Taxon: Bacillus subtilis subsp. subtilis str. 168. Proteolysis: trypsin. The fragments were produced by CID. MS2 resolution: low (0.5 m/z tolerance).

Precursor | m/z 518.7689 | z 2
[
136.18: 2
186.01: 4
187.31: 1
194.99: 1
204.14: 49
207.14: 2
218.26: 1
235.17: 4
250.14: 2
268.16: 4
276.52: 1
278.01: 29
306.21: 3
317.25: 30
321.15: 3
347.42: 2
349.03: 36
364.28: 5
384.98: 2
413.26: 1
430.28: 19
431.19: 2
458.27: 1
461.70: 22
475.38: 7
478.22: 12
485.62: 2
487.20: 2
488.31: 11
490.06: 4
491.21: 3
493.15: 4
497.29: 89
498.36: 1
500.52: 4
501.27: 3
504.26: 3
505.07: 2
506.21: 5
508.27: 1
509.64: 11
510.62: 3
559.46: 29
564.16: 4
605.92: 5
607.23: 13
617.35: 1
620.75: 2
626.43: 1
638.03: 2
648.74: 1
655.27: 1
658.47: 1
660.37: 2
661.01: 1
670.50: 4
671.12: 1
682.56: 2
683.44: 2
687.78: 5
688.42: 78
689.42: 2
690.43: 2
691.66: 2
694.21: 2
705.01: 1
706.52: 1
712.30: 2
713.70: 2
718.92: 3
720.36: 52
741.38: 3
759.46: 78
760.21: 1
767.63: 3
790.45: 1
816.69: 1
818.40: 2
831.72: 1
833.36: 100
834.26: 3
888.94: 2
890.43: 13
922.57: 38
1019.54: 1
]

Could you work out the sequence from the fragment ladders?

Neutral mass 1035.523 Da (precursor m/z 518.7689, 2+).

y ions: C-terminus first, starting mass water plus a proton (19.018):
y2 204.14: +185.12 = a gap that could be A + N, or G + K/Q
y3 317.25: +113.11 = L/I
y4 430.28: +113.03 = L/I
y5 559.46: +129.18 = E
y6 688.42: +128.96 = E
y7 759.46: +71.04 = A
y8 922.57: +163.11 = Y
Interval from the last y ion to the full peptide (MH+): 113.96 = tentatively N, or G + G

b ions, from the N-terminus, starting at a proton (1.007):
b2 278.01: +277.00 = a gap that could be N + Y
b3 349.03: +71.02 = A
b4 478.22: +129.19 = E
b5 607.23: +129.01 = E
b6 720.36: +113.13 = L/I
b7 833.36: +113.00 = L/I
b8 890.43: +57.07 = G
Step from the final b ion to the whole peptide (MH+ - H2O): 128.09 = K/Q

These singly charged ions give only part of the sequence: {113.96}YAEELLG(K/Q). L stands for leucine or isoleucine, which have the same mass.

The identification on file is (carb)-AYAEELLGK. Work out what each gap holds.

Gap 113.96 -> (carb)-A (114.043)
Calculated mass 1035.524 Da; observed 1035.523 Da.

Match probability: 0.90
Assignments: 136.18 [imm(Y)] | 204.14 [y2] | 278.01 [b2] | 317.25 [y3] | 321.15 [a3] | 349.03 [b3] | 430.28 [y4] | 431.19 [y4 isotope] | 461.70 [y8 2+] | 478.22 [b4] | 509.64 [p-H2O 2+] | 559.46 [y5] | 607.23 [b5] | 688.42 [y6] | 689.42 [y6 isotope] | 720.36 [b6] | 741.38 [y7-H2O] | 759.46 [y7] | 833.36 [b7] | 834.26 [b7 isotope] | 890.43 [b8] | 922.57 [y8]